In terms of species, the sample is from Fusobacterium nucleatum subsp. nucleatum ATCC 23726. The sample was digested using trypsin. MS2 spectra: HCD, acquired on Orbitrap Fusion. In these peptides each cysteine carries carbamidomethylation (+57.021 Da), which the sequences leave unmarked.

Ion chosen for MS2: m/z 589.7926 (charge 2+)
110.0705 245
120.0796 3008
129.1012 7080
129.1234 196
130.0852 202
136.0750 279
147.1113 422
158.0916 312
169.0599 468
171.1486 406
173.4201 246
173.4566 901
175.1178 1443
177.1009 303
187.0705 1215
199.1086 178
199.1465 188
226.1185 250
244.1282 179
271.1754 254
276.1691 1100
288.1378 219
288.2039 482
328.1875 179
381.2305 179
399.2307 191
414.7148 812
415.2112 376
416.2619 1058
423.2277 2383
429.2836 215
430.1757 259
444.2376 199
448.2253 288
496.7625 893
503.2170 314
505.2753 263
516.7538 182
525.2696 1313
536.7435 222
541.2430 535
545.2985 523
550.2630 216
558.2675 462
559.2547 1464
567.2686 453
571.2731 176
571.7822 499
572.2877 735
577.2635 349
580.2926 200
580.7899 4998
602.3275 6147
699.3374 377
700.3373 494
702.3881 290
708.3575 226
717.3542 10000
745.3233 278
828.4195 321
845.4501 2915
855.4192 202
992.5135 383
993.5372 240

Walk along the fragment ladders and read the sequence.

A precursor at m/z 589.7926 with charge 2+ means a neutral mass of 1177.571 Da.

y series, reading in from the C-terminus, initial value water plus a proton (19.018):
y1 175.1178: +156.1000 = R
y2 288.2039: +113.0861 = L/I
y3 416.2619: +128.0580 = Q
y4 545.2985: +129.0366 = E
y5 602.3275: +57.0290 = G
y6 717.3542: +115.0267 = D
y7 845.4501: +128.0959 = K
y8 992.5135: +147.0634 = F
MH+ exceeds the last y ion by 186.06, corresponding to a gap that could be W, or A + D, or E + G

Series: b; read from: N-terminus; start: a proton (1.007):
b? 187.0705: +186.0632 = a gap that could be W, or A + D, or E + G
b? 577.2635: +390.1930 = a gap (residues unknown)

From these steps alone: [gap 186.0632]FKDGEQLR. Mass does not tell L from I, so L stands for either.

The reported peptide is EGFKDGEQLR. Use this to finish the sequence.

Gap 186.0632 -> EG (186.064)
Peptide mass: 1177.573 Da (calculated).

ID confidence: 99%
Ions assigned: 175.12 y1, 288.20 y2, 416.26 y3, 545.30 y4, 602.33 y5, 717.35 y6, 845.45 y7, 423.23 y7 2+, 992.51 y8, 496.76 y8 2+, 525.27 y9 2+, 187.07 b2, 577.26 b5, 158.09 y1-NH3, 271.18 y2-NH3, 399.23 y3-NH3, 699.34 y6-H2O, 700.34 y6-NH3, 828.42 y7-NH3, 414.71 y7-NH3 2+, 516.75 y9-NH3 2+, 169.06 b2-H2O, 559.25 b5-H2O, 745.32 b7-H2O, 580.79 p-H2O 2+, 244.13 internal KD, 276.17 internal FK, 120.08 imm. F